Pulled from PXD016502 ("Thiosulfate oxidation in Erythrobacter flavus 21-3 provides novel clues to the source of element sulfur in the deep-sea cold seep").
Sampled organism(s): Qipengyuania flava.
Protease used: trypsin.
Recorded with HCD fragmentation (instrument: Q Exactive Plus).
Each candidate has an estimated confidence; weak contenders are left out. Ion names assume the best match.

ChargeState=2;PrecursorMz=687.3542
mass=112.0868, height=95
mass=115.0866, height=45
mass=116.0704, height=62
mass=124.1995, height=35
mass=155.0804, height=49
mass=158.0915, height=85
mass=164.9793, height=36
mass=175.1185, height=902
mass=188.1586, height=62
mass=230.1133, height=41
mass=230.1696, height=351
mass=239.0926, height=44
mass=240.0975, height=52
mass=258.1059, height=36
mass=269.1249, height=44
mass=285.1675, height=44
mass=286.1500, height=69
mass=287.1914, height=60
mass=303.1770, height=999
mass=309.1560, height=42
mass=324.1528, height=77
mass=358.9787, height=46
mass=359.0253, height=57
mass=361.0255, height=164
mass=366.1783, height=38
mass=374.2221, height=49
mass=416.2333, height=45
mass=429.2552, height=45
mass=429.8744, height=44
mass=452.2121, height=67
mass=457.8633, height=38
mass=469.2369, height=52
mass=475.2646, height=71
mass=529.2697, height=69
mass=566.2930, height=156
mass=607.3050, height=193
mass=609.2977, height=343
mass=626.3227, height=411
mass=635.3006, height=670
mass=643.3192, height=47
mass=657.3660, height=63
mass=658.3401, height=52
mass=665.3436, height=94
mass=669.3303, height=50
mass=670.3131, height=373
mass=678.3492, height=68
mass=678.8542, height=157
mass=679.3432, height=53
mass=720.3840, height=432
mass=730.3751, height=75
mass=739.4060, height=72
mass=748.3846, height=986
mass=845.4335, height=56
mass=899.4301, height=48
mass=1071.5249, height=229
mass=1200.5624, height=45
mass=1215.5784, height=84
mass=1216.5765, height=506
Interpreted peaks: 175.1185 -> y1, 303.1770 -> y2, 529.2697 -> y4, 626.3227 -> y5, 739.4060 -> y6, 899.4301 -> y7, 287.1914 -> b1, 374.2221 -> b2, 475.2646 -> b3, 635.3006 -> b4, 748.3846 -> b5, 845.4335 -> b6, 1071.5249 -> b8, 158.0915 -> y1-NH3, 285.1675 -> y2-H2O, 286.1500 -> y2-NH3, 609.2977 -> y5-NH3, 730.3751 -> b5-H2O, 607.3050 -> a4, 720.3840 -> a5, 678.3492 -> precursor-H2O²⁺, 230.1133 -> int. EQ-CO, 240.0975 -> int. EQ-H2O, 258.1059 -> int. EQ, 324.1528 -> int. PPE, 452.2121 -> int. PPEQ, 112.0868 -> imm(R-NH3), 230.1696 -> tag ion
Possible sequences:
1. (tmt)-GSTC(cam)LPPEQR (very strong)
Modifications: a TMT 6/10/11-plex tag on the N-terminus and carbamidomethylation on C4 | Formula: C54[13C]4H97N16[15N]O19S | Calculated monoisotopic mass: 1372.6972 Da | Precursor error: -2.4 ppm | Backbone bonds with an ion: 8 of 9 | Stretches of unproven order: P7-E8